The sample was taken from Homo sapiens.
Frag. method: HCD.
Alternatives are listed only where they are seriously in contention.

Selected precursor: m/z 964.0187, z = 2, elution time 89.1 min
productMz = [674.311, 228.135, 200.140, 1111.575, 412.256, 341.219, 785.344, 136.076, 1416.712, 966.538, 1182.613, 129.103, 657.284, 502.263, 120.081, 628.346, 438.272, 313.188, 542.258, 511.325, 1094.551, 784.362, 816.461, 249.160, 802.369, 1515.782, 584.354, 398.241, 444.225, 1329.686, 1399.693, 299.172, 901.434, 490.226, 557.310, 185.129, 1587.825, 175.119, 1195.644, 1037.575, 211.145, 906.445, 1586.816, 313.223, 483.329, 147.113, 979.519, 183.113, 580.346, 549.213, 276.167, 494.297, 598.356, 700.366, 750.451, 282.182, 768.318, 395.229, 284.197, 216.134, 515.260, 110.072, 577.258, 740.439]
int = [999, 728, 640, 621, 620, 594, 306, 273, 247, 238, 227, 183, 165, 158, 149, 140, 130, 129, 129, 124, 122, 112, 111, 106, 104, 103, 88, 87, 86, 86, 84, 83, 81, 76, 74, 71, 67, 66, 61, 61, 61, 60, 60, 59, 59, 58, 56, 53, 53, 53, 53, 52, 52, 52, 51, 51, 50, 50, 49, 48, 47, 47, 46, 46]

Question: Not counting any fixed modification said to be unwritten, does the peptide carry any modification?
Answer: No, there is none to report.

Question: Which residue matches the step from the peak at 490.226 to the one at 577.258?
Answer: The gap is 87.032, which matches serine (S), residue mass 87.032.

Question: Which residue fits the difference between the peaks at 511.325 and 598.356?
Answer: Observed 87.031, residue mass 87.032, matched to serine (S).

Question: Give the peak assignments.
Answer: y4 = 490.23, y5 = 577.26, y6 = 674.31, y7 = 802.37, y8 = 901.43, y10 = 1111.58, y11 = 1182.61, y12 = 1329.69, y13 = 1416.71, y14 = 1515.78, y15 = 1586.82, b2 = 228.14, b3 = 341.22, b4 = 412.26, b5 = 511.33, b6 = 598.36, b8 = 816.46, y6-NH3 = 657.28, y7-H2O = 784.36, y7-NH3 = 785.34, y10-NH3 = 1094.55, y13-NH3 = 1399.69, b4-NH3 = 395.23, b5-NH3 = 494.30, b6-H2O = 580.35, a2 = 200.14, a3 = 313.22, a5 = 483.33, int LA = 185.13, int PL = 211.15, int SK = 216.13, int APL = 282.18, int LAV = 284.20, int PSK = 313.19, int PLVQ = 438.27, int PSKND = 542.26, imm. F = 120.08, y15 13C = 1587.83

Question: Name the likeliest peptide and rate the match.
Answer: NILAVSFAPLVQPSKNDN
Match probability: 0.99

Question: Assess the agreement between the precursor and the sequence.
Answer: Calculated m/z 964.0178 implies an error of +0.9 ppm.

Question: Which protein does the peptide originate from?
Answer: Protein-L-isoaspartate O-methyltransferase domain-containing protein 1 (PCMTD1, Q96MG8), residues 210 to 227.

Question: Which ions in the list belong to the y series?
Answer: y4, y5, y6, y7, y8, y10, y11, y12, y13, y14 and y15.